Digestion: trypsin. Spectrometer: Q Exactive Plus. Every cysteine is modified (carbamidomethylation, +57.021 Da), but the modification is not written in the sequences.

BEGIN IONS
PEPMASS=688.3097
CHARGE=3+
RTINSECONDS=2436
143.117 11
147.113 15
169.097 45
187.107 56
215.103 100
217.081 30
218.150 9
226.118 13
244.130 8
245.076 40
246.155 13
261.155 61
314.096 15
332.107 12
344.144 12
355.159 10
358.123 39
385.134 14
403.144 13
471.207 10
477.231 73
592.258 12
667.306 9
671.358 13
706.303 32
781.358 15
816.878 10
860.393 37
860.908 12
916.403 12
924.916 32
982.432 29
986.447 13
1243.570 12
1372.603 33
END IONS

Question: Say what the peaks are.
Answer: 147.113 (y1), 261.155 (y2), 477.231 (y4), 592.258 (y5), 706.303 (y6), 667.306 (y11++), 781.358 (y13++), 816.878 (y14++), 860.393 (y15++), 924.916 (y16++), 982.432 (y17++), 215.103 (b2), 344.144 (b3), 244.130 (y2-NH3), 916.403 (y16-NH3++), 187.107 (a2), 217.081 (int. ES), 245.076 (int. DE), 314.096 (int. DES-H2O), 332.107 (int. DES), 403.144 (int. DESA)

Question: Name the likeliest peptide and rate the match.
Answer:
1. VDESAVEERENVNDSENK (confidence 99%)